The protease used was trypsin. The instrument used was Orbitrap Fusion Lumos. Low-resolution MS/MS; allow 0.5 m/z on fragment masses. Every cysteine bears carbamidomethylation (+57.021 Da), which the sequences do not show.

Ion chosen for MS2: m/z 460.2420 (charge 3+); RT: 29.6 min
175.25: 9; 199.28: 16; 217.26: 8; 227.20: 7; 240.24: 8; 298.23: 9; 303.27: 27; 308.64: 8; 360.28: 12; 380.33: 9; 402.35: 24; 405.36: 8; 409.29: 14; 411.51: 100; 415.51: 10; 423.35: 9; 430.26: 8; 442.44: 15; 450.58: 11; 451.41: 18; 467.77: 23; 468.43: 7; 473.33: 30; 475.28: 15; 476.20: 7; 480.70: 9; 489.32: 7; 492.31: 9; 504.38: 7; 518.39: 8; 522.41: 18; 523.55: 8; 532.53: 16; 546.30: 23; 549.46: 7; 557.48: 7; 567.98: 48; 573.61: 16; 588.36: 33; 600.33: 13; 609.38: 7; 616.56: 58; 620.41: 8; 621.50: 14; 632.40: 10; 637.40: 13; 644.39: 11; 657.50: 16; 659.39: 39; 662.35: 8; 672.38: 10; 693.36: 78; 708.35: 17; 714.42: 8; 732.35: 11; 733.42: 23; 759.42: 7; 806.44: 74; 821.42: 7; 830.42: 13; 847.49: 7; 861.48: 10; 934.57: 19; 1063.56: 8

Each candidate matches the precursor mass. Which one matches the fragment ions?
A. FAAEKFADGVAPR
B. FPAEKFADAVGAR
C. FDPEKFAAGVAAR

Choice B, FPAEKFADAVGAR. Totals of matched b and y ions: 5 for A, 16 for B and 6 for C.

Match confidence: confident, 99%
What each peak is: y12 3+ (411.51), y8 (806.44), y12 2+ (616.56), y11 2+ (567.98), y7 (659.39), y6 (588.36), y5 (473.33), y3 (303.27), y4 (402.35), y9 2+ (467.77), y9 (934.57), y10 2+ (532.53), y1 (175.25), b3-H2O (298.23), a2 (217.26), y10 (1063.56), b9 2+ (489.32), b2-H2O (227.20)